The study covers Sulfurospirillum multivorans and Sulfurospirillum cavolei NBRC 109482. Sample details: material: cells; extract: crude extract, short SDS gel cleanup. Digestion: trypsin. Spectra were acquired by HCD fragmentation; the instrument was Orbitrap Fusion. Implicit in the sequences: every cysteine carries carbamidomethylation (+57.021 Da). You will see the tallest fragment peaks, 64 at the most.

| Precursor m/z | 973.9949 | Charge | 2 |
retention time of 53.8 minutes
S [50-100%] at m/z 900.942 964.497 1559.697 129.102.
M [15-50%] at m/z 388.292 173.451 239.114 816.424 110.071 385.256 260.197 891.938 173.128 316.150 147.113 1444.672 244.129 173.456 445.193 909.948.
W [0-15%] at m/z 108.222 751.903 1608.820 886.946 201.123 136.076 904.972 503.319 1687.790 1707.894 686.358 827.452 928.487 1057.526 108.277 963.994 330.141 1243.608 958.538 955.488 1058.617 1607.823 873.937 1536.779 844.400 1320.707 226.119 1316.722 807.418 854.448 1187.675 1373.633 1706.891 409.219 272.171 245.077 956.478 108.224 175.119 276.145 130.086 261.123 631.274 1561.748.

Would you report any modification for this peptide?
No modification to report.

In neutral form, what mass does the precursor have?
First m/z − 1.00728, then × 2: 1945.975 Da.

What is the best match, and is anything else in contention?
SLDEWEELRNTADKIK
Conf.: 0.99

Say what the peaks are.
129.10 (y1-H2O), 130.09 (y1-NH3), 147.11 (y1), 173.13 (a2), 201.12 (b2), 244.13 (DK internal), 245.08 (DE internal), 260.20 (y2), 316.15 (b3), 388.29 (y3), 445.19 (b4), 503.32 (y4), 631.27 (b5), 751.90 (y12++), 807.42 (y13-H2O++), 816.42 (y13++), 844.40 (b14++), 873.94 (y14++), 891.94 (b15-H2O++), 900.94 (b15++), 1187.68 (y10), 1316.72 (y11), 1373.63 (b11), 1444.67 (b12), 1559.70 (b13), 1687.79 (b14)

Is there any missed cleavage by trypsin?
2 skipped, after R9 and K14.